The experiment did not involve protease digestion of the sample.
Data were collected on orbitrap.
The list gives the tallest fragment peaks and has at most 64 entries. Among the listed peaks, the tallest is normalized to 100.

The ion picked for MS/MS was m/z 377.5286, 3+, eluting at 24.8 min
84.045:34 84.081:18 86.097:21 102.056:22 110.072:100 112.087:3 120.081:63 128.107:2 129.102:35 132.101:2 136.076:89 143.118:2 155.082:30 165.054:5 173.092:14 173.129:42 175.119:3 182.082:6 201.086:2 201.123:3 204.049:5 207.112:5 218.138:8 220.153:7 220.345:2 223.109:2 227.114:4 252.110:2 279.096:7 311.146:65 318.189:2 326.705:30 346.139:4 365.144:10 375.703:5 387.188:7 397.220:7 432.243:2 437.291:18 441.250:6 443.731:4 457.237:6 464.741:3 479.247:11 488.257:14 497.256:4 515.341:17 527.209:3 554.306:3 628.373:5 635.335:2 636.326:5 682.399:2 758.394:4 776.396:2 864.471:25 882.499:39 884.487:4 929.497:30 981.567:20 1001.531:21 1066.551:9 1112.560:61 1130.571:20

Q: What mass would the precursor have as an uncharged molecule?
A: 1129.564 Da, the result of (m/z minus 1.00728) times 3.

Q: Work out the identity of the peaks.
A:
m/z 84.045: imm(E-18)
m/z 86.097: imm(L/I)
m/z 102.056: a(1)
m/z 110.072: imm(H)
m/z 112.087: imm(R-17)
m/z 136.076: imm(Y)
m/z 173.092: a(2)
m/z 201.086: b(2)
m/z 227.114: y(2)
m/z 318.189: y(5)-17(2+)
m/z 326.705: y(5)(2+)
m/z 346.139: b(3)-18
m/z 375.703: y(6)-17(2+)
m/z 387.188: b(6)-18(2+)
m/z 443.731: b(7)-18(2+)
m/z 457.237: y(7)-17(2+)
m/z 479.247: b(8)-18(2+)
m/z 488.257: b(8)(2+)
m/z 1001.531: y(8)
m/z 1130.571: precursor

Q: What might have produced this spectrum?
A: EAYDRRLAH
Estimated confidence: 0.90

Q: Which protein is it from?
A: DNA replication licensing factor MCM4 (MCM4, P33991), residues 656 to 664.

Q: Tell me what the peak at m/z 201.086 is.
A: At m/z 201.086 the ion is b(2), which denotes the first 2 residues (EA), charge 1+.

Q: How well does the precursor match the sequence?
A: The theoretical value, m/z 377.5282, yields a relative error of +1.0 ppm.